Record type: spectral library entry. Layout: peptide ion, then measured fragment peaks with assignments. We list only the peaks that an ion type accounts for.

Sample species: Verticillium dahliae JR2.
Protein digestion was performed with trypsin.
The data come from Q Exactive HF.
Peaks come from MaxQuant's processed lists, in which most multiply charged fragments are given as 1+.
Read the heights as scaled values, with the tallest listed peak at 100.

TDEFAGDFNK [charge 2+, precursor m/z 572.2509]
<pre>
peak(84.045, 6) "imm(E-H2O)"
peak(84.081, 8) "imm(K-NH3)"
peak(101.072, 3) "AG-CO internal"
peak(102.056, 12) "imm(E)"
peak(120.081, 23) "imm(F)"
peak(129.066, 14) "AG internal"
peak(129.102, 26) "y1-H2O+"
peak(130.086, 5) "y1-NH3+"
peak(145.061, 2) "GD-CO internal"
peak(147.113, 14) "y1+"
peak(173.056, 7) "GD internal"
peak(189.087, 43) "a2+"
peak(191.118, 2) "FA-CO internal"
peak(199.071, 9) "b2-H2O+"
peak(217.082, 100) "b2+"
peak(219.112, 6) "FA internal"
peak(244.093, 9) "AGD internal"
peak(244.130, 8) "y2-NH3+"
peak(245.077, 16) "DE internal"
peak(249.124, 5) "EF-CO internal"
peak(261.156, 24) "y2+"
peak(277.119, 6) "EF internal"
peak(318.130, 2) "a3+"
peak(328.115, 11) "b3-H2O+"
peak(346.125, 34) "b3+"
peak(377.147, 1) "DFN internal"
peak(391.160, 5) "FAGD internal"
peak(392.148, 6) "DEF internal"
peak(408.223, 25) "y3+"
peak(523.252, 6) "y4+"
peak(580.274, 35) "y5+"
peak(634.281, 2) "y6-NH3+"
peak(651.309, 53) "y6+"
peak(781.355, 2) "y7-NH3+"
peak(798.378, 35) "y7+"
peak(909.419, 3) "y8-H2O+"
peak(927.421, 16) "y8+"
</pre>
ID confidence: confident, 99%